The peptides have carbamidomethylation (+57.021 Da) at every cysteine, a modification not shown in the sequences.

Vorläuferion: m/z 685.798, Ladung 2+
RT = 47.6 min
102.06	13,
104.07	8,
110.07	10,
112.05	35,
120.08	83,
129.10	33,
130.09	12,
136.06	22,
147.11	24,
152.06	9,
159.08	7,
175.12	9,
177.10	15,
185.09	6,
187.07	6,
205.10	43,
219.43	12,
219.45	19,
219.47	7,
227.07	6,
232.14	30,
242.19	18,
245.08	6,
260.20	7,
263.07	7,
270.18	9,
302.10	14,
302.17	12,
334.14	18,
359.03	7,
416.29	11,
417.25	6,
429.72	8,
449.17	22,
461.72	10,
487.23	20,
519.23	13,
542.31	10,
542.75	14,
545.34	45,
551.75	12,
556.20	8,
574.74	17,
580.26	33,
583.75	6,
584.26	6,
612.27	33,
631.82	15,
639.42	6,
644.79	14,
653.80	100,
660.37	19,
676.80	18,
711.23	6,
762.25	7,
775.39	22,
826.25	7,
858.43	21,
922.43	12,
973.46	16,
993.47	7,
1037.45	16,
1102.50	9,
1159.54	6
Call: FGEDM(+15.99)DDERLK - secure
Calculated mass: 1369.5820 Da
Matched intensity: 74%
Bond coverage: 10 of 10
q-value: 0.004
Measured neutral mass: 1369.581 Da
Marked peaks: y1 147.11 | y2 260.20 | y3 416.29 | y4 545.34 | y5 660.37 | y6 775.39 | y7 922.43 | y7^2 461.72 | y8 1037.45 | y8^2 519.23 | y9^2 583.75 | y10^2 612.27 | b2 205.10 | b3 334.14 | b4 449.17 | b6 711.23 | b7 826.25 | b9^2 556.20 | y1-18 129.10 | y1-17 130.09 | y2-18 242.19 | y7-64 858.43 | y7-64^2 429.72 | y8-64 973.46 | y8-64^2 487.23 | y9-64 1102.50 | y9-64^2 551.75 | y9-18^2 574.74 | y10-64^2 580.26 | a2 177.10 | p-64^2 653.80 | p-18^2 676.80 | int(GE-28) 159.08 | int(GE) 187.07 | int(ED-18) 227.07 | int(ED) 245.08 | int(DM(+15.99)) 263.07 | int(GED) 302.10 | imm. E 102.06 | imm. F 120.08 | y9^2 iso1 584.26

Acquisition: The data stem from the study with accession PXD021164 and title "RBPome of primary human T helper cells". Sample from Homo sapiens. Conditions of this sample: material: induced regulatory CD4+ T cells; treatment: UV crosslinking; extract: oligo-dT RNA interactome capture eluate, RNase treated. Digestion enzyme: trypsin. Mass spectrometer: Q Exactive HF. Fragmentation method: HCD.